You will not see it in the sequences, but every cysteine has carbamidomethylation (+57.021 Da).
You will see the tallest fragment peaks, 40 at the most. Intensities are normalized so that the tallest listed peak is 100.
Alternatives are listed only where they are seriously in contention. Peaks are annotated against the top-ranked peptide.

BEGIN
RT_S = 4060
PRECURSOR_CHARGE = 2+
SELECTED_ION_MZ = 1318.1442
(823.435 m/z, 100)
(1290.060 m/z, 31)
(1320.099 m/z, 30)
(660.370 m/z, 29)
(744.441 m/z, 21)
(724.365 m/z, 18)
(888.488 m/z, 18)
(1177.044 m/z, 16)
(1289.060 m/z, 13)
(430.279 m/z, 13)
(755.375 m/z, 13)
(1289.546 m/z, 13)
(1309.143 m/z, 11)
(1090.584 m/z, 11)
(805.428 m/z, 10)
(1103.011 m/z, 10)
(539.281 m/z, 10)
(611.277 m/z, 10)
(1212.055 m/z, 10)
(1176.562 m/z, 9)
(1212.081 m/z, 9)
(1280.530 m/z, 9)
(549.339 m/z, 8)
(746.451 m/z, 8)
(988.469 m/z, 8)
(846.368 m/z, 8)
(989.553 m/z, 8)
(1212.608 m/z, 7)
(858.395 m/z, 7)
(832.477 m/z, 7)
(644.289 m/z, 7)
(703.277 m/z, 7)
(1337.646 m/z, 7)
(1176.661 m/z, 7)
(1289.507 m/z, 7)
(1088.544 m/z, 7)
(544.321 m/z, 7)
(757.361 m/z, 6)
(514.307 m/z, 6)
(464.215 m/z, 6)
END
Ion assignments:
y4: 430.28
y5 +N: 544.32
y7 +SL: 744.44
y9 +GS: 888.49
y10 +T: 989.55
y11 +T: 1090.58
y13 +CS: 1337.65
y16^2 +QYS: 858.40
y18^2 +YP: 988.47
y20^2 +TQ: 1103.01
y21^2 +F: 1176.56
y22^2 +A: 1212.08
b6: 660.37
b7 +Y: 823.44
b5-H2O: 514.31
b7-H2O: 805.43
p-H2O^2: 1309.14
Hits:
- VIAFTQYPQYSCSTTGSSLNAIAR [secure, 99%]
Molecular formula: C115H179N31O38S
Calculated monoisotopic mass: 2634.2748 Da
Share of listed intensity explained: 53%
Cleavages seen: 13 of 23

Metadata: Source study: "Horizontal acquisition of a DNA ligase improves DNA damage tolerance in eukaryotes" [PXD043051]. Origin (species): Adineta vaga. Experimental condition: material: whole animal soluble protein extract. Protease used: trypsin. Instrument of acquisition: timsTOF Pro.